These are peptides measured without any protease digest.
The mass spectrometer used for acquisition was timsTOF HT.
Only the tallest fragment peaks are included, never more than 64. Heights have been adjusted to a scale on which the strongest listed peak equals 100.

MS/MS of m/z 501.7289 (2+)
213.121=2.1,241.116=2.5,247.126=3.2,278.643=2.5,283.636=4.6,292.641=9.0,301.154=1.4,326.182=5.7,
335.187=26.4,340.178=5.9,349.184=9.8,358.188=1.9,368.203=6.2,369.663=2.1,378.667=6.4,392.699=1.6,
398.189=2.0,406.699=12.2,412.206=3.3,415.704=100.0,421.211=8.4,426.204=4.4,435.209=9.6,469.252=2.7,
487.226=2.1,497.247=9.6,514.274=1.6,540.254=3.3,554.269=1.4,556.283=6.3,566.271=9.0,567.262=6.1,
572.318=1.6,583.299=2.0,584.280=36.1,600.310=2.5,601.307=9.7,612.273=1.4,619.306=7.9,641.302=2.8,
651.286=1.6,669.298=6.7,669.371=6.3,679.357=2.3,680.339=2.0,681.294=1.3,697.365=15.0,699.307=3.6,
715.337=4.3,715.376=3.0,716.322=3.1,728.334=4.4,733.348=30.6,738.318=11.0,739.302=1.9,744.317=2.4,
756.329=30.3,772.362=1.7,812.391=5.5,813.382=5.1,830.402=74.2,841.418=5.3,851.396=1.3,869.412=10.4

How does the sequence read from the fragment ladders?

From precursor m/z 501.7289 and charge 2+, the neutral mass comes to 1001.443 Da.

From a start of water plus a proton (19.018), the y ions read from the C-terminal end:
y2 247.126: +228.108 = a mass that would fit D + L/I, or E + V, or M + P
y 619.306: +372.180 = a gap of unknown composition
y 733.348: +114.042 = N
y 830.402: +97.054 = P
Last y -> MH+ (whole peptide): 172.05 = a mass that would fit D + G

b ladder as read from the N-terminus, with a proton (1.007) as the base:
b 540.254: +539.247 = a gap of unknown composition
b 669.298: +129.044 = E
b 756.329: +87.031 = S
b 869.412: +113.083 = L/I
The whole peptide (MH+ - H2O) lies 115.03 above the last b ion, matching D

Across the two ladders, b 540.254 to the complement of y 619.306: 156.10 = R

Combined: [172.05]PNRESLD. These steps give only the mass of each gap. Leu and Ile weigh the same, so both are written L.

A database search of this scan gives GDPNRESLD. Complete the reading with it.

172.05 Da is GD, whose residues add up to 172.048.
Peptide mass: 1001.441 Da (calculated).

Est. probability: 99%
Identified fragments: 247.126 [y2] | 619.306 [y5] | 733.348 [y6] | 830.402 [y7] | 415.704 [y7^2+] | 540.254 [b5] | 669.298 [b6] | 756.329 [b7] | 378.667 [b7^2+] | 869.412 [b8] | 435.209 [b8^2+] | 301.154 [y5-H2O^2+] | 715.337 [y6-H2O] | 716.322 [y6-NH3] | 812.391 [y7-H2O] | 813.382 [y7-NH3] | 406.699 [y7-H2O^2+] | 651.286 [b6-H2O] | 738.318 [b7-H2O] | 739.302 [b7-NH3] | 369.663 [b7-H2O^2+] | 851.396 [b8-H2O] | 426.204 [b8-H2O^2+] | 641.302 [a6] | 728.334 [a7] | 841.418 [a8] | 368.203 [int PNR] | 487.226 [int NRES] | 497.247 [int PNRE] | 584.280 [int PNRES] | 697.365 [int PNRESL]